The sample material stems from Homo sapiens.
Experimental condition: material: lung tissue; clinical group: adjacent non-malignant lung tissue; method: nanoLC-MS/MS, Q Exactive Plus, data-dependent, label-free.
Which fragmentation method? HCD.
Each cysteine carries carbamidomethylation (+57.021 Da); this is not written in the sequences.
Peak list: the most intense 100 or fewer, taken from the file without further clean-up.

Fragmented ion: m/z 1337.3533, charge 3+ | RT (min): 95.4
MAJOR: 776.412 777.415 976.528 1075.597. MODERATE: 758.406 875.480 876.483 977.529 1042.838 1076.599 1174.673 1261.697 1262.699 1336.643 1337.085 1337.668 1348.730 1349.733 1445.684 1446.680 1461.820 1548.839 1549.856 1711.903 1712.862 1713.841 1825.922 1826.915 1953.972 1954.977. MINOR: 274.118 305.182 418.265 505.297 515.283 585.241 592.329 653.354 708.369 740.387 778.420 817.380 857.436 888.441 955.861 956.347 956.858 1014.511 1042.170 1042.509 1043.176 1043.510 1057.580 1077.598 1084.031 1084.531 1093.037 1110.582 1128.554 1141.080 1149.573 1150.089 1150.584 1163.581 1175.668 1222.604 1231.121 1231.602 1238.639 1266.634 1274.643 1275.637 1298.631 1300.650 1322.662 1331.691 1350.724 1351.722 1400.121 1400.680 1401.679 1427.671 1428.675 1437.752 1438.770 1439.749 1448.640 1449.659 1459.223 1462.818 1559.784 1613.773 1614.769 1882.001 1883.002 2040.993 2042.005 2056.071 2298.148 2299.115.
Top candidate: SWNSGALTSGVHTFPAVLQSSGLYSLSSVVTVPSSSLGTK as its M+1 isotope
How sure: 90%
PTMs: none; Calculated mass: 4008.0480 Da; Protein match: Immunoglobulin heavy constant gamma 4 (IGHG4, P01861); Position in protein: 40-79; Species: Homo sapiens; Order not fixed by the main ion series: S1-W2, N3-T8, S9-T13, P15-A16, P33-S34, G38-K40
Ion assignments:
305.18  y3 +GTK
418.27  y4 +L
505.30  y5 +S
592.33  y6 +S
776.41  y8 +PS
875.48  y9 +V
976.53  y10 +T
1075.60  y11 +V
1174.67  y12 +V
1261.70  y13 +S
1348.73  y14 +S
1461.82  y15 +L
1548.84  y16 +S
1711.90  y17 +Y
1882.00  y19 +GL
2056.07  y21 +SS
274.12  b2 +SW
817.38  b8
1298.63  b13
1445.68  b14 +F
1613.77  b16 +PA
1712.86  b17 +V
1825.92  b18 +L
1953.97  b19 +Q
2040.99  b20 +S
1093.04  b22²⁺ +SG
2298.15  b23 +L
1149.57  b23²⁺
1231.12  b24²⁺ +Y
1274.64  b25²⁺ +S
758.41  y8-H2O
1057.58  y11-H2O
1331.69  y14-NH3
585.24  b6-H2O
1427.67  b14-H2O
1084.03  b22-H2O²⁺
1141.08  b23-NH3²⁺
1222.60  b24-NH3²⁺
1322.66  b26-NH3²⁺
1459.22  b29-NH3²⁺
777.42  y8 13C
778.42  y8 13C2
876.48  y9 13C
977.53  y10 13C
1076.60  y11 13C
1077.60  y11 13C2
1084.53  b22-H2O²⁺ 13C
1175.67  y12 13C
1262.70  y13 13C
1349.73  y14 13C
1428.68  b14-H2O 13C
1446.68  b14 13C
1462.82  y15 13C
1614.77  b16 13C
1826.92  b18 13C
1883.00  y19 13C
1954.98  b19 13C
2042.01  b20 13C